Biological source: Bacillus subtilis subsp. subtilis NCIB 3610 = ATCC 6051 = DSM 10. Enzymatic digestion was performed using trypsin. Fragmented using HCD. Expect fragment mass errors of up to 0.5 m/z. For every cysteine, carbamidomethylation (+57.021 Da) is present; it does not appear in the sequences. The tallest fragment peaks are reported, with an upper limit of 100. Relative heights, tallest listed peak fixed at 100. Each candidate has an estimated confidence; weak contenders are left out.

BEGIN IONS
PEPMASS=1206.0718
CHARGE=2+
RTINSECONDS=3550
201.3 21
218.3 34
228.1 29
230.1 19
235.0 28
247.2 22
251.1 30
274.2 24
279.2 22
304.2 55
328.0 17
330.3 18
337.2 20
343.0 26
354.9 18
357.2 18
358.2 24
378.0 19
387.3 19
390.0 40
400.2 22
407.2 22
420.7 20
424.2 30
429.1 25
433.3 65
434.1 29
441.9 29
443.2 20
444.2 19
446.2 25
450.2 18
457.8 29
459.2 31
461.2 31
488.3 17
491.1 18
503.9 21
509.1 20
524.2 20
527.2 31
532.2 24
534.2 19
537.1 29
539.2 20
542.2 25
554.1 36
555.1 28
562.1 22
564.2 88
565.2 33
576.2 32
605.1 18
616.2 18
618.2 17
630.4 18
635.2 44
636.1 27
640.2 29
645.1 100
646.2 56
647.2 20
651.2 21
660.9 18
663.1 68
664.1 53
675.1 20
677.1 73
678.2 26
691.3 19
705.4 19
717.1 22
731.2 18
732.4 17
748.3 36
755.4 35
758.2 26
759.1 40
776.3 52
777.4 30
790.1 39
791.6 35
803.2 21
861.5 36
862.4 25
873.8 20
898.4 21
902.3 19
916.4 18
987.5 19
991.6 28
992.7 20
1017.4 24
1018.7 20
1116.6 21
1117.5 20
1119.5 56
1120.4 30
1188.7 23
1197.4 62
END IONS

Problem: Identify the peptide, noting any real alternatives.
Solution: TAGCCLIGTASTVEEALLMEER (near certain)

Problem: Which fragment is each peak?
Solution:
mz,ion
304.2,y2 +ER
433.3,y3 +E
564.2,y4 +M
677.1,y5 +L
861.5,y7 +AL
1119.5,y9 +EE
230.1,b3 +TAG
390.0,b4 +C
663.1,b6 +CL
776.3,b7 +I
532.2,b5-H2O
645.1,b6-H2O
758.2,b7-H2O
916.4,b9-H2O
790.1,y6 or y14^2+
1197.4,precursor-H2O^2+
565.2,y4 isotope
678.2,y5 isotope
777.4,b7 isotope
862.4,y7 isotope
1120.4,y9 isotope